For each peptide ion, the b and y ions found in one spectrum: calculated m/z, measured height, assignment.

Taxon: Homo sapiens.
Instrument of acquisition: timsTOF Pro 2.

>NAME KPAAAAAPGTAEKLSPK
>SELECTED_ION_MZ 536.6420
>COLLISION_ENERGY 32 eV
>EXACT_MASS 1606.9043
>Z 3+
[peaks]
331.198 Th / 100 [y3]; 1027.578 Th / 98 [y10]; 572.377 Th / 96 [y5]; 930.525 Th / 90 [y9]; 514.293 Th / 76 [y10 2+];
244.166 Th / 58 [y2]; 465.766 Th / 36 [y9 2+]; 444.282 Th / 15 [y4]; 581.341 Th / 15 [b7]; 701.419 Th / 15 [y6]

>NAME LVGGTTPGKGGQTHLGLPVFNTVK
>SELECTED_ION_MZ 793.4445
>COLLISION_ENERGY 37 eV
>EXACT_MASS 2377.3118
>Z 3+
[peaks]
959.531 Th / 100 [b20 2+]; 1083.587 Th / 81 [y22 2+]; 1116.610 Th / 81 [b23 2+]; 925.510 Th / 76 [b11]; 612.859 Th / 67 [y11 2+];
527.288 Th / 60 [b12 2+]; 787.936 Th / 57 [b17 2+]; 885.997 Th / 55 [b19 2+]; 608.340 Th / 54 [y5]; 1087.651 Th / 52 [y10];
1154.616 Th / 51 [b13]; 1574.865 Th / 51 [b17]; 811.467 Th / 47 [b9]; 327.203 Th / 46 [b4]; 529.298 Th / 43 [b6];
646.341 Th / 40 [b14 2+]; 702.883 Th / 36 [b15 2+]; 976.042 Th / 36 [y19 2+]; 974.567 Th / 35 [y9]; 925.518 Th / 34 [y18 2+];
804.461 Th / 33 [y7]; 270.181 Th / 33 [b3]; 1067.076 Th / 32 [b22 2+]; 1016.552 Th / 31 [b21 2+]; 784.433 Th / 29 [y15 2+];
1325.758 Th / 22 [y12]; 917.545 Th / 21 [y8]; 428.250 Th / 21 [b5]; 663.382 Th / 20 [y12 2+]; 461.272 Th / 18 [y4];
876.991 Th / 12 [y17 2+]; 707.409 Th / 10 [y6]; 731.394 Th / 9 [b16 2+]; 836.462 Th / 9 [b18 2+]; 1053.569 Th / 9 [b12];
1055.076 Th / 9 [y21 2+]; 1133.121 Th / 9 [y23 2+]

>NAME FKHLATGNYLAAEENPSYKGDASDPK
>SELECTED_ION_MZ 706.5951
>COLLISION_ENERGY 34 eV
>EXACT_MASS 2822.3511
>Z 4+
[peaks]
839.881 Th / 100 [y16 2+]; 516.767 Th / 57 [b9 2+]; 639.802 Th / 56 [y12 2+]; 582.780 Th / 55 [y11 2+]; 534.254 Th / 48 [y10 2+];
1032.526 Th / 47 [b9]; 526.314 Th / 46 [b4]; 608.827 Th / 45 [b11 2+]; 517.262 Th / 43 [y5]; 804.363 Th / 43 [y15 2+];
276.171 Th / 41 [b2]; 244.166 Th / 36 [y2]; 768.844 Th / 35 [y14 2+]; 704.323 Th / 34 [y13 2+]; 644.346 Th / 32 [b12 2+];
1034.977 Th / 32 [y19 2+]; 698.398 Th / 31 [b6]; 573.309 Th / 29 [b10 2+]; 413.230 Th / 28 [b3]; 597.351 Th / 28 [b5];
817.405 Th / 27 [y8]; 435.235 Th / 25 [b8 2+]; 689.310 Th / 20 [y7]; 896.423 Th / 17 [y17 2+]; 869.463 Th / 16 [b8];
1067.500 Th / 16 [y10]; 1145.610 Th / 14 [b10]; 980.468 Th / 10 [y9]; 1164.553 Th / 8 [y11]; 708.867 Th / 7 [b13 2+];
1216.647 Th / 6 [b11]

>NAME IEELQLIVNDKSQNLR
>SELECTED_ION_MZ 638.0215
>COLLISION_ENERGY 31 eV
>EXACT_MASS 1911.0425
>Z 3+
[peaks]
617.337 Th / 100 [y5]; 1186.654 Th / 94 [y10]; 613.319 Th / 69 [b5]; 1073.570 Th / 61 [y9]; 537.289 Th / 31 [y9 2+];
593.831 Th / 28 [y10 2+]; 714.402 Th / 28 [y12 2+]; 745.432 Th / 28 [y6]

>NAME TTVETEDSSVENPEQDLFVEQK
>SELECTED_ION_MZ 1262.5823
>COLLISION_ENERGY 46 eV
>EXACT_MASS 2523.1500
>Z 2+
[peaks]
404.214 Th / 100 [y3]; 1475.701 Th / 100 [y12]; 650.351 Th / 92 [y5]; 1178.506 Th / 75 [b11]; 863.363 Th / 69 [b8];
763.435 Th / 62 [y6]; 1292.549 Th / 62 [b12]; 275.171 Th / 48 [y2]; 776.331 Th / 40 [b7]; 503.282 Th / 38 [y4];
1346.659 Th / 38 [y11]; 878.462 Th / 37 [y7]; 1232.616 Th / 17 [y10]; 661.304 Th / 15 [b6]

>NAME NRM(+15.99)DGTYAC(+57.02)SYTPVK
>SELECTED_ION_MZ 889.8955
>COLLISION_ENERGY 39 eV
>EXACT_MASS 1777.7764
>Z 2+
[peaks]
343.234 Th / 100 [y3]; 854.346 Th / 91 [b7]; 533.214 Th / 57 [b4]; 691.283 Th / 48 [b6]; 854.408 Th / 16 [y7]

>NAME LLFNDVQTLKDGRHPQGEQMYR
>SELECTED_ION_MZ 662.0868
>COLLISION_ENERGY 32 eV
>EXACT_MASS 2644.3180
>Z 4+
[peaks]
504.732 Th / 100 [y8 2+]; 227.175 Th / 78 [b2]; 1008.457 Th / 77 [y8]; 597.281 Th / 75 [y4]; 972.479 Th / 64 [y16 2+];
1022.013 Th / 52 [y17 2+]; 801.384 Th / 51 [y13 2+]; 679.823 Th / 50 [y11 2+]; 573.261 Th / 46 [y9 2+]; 908.450 Th / 38 [y15 2+];
1136.548 Th / 36 [y19 2+]; 857.926 Th / 34 [y14 2+]; 737.336 Th / 25 [y12 2+]; 1079.526 Th / 21 [y18 2+]; 726.324 Th / 18 [y5];
911.404 Th / 9 [y7]; 783.345 Th / 8 [y6]; 1601.760 Th / 8 [y13]

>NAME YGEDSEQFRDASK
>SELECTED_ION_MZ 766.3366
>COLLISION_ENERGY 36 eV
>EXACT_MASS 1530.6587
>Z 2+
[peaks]
305.182 Th / 100 [y3]; 552.194 Th / 59 [b5]; 465.162 Th / 57 [b4]; 576.310 Th / 54 [y5]; 980.480 Th / 52 [y8];
420.209 Th / 50 [y4]; 1227.491 Th / 39 [b10]; 221.092 Th / 36 [b2]; 723.378 Th / 27 [y6]; 1182.539 Th / 27 [y10];
350.135 Th / 25 [b3]; 851.437 Th / 23 [y7]; 1298.528 Th / 22 [b11]; 1311.581 Th / 21 [y11]

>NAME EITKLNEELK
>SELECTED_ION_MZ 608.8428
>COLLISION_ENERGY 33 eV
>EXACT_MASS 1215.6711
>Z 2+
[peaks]
585.361 Th / 100 [b5]; 632.325 Th / 93 [y5]; 745.409 Th / 87 [y6]; 699.404 Th / 84 [b6]; 389.239 Th / 76 [y3];
873.504 Th / 40 [y7]; 260.197 Th / 35 [y2]; 828.446 Th / 34 [b7]; 974.552 Th / 32 [y8]; 957.489 Th / 31 [b8];
518.282 Th / 16 [y4]

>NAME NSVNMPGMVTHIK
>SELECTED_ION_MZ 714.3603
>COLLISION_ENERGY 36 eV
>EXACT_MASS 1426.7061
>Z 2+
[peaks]
301.151 Th / 100 [b3]; 882.487 Th / 96 [y8]; 415.194 Th / 81 [b4]; 643.287 Th / 52 [b6]; 546.234 Th / 46 [b5];
397.256 Th / 44 [y3]; 785.434 Th / 42 [y7]; 1013.527 Th / 30 [y9]; 1127.570 Th / 30 [y10]; 498.303 Th / 23 [y4];
597.372 Th / 8 [y5]; 1313.670 Th / 8 [y12]

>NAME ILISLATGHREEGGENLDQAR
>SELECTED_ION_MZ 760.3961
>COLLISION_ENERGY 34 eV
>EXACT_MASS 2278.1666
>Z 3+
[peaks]
1027.006 Th / 100 [y19 2+]; 1088.497 Th / 44 [y10]; 970.464 Th / 42 [y18 2+]; 870.406 Th / 39 [y16 2+]; 596.346 Th / 29 [b11 2+];
427.292 Th / 27 [b4]; 712.460 Th / 24 [b7]; 1083.549 Th / 24 [y20 2+]; 340.259 Th / 20 [b3]; 717.889 Th / 20 [b14 2+];
660.867 Th / 19 [b12 2+]; 602.326 Th / 19 [y5]; 611.413 Th / 18 [b6]; 687.324 Th / 17 [y12 2+]; 1567.721 Th / 15 [y14];
755.853 Th / 12 [y13 2+]; 227.175 Th / 11 [b2]; 374.215 Th / 11 [y3]; 926.948 Th / 11 [y17 2+]; 716.369 Th / 10 [y6];
834.888 Th / 6 [y15 2+]; 953.487 Th / 6 [b18 2+]; 784.364 Th / 4 [y14 2+]; 959.454 Th / 4 [y9]; 1062.642 Th / 4 [b10]

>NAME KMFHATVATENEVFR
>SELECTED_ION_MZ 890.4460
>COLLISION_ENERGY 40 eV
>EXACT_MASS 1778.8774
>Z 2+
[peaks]
815.423 Th / 100 [b7]; 544.270 Th / 93 [b4]; 1165.585 Th / 81 [y10]; 421.256 Th / 61 [y3]; 965.469 Th / 46 [y8];
894.432 Th / 44 [y7]; 1236.622 Th / 43 [y11]; 615.307 Th / 39 [b5]; 1064.537 Th / 19 [y9]

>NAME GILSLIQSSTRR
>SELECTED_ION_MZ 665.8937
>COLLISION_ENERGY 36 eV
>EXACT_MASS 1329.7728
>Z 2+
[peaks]
371.229 Th / 100 [b4]; 519.300 Th / 75 [y4]; 1156.668 Th / 75 [b11]; 484.313 Th / 51 [b5]; 1047.591 Th / 36 [y9];
734.390 Th / 19 [y6]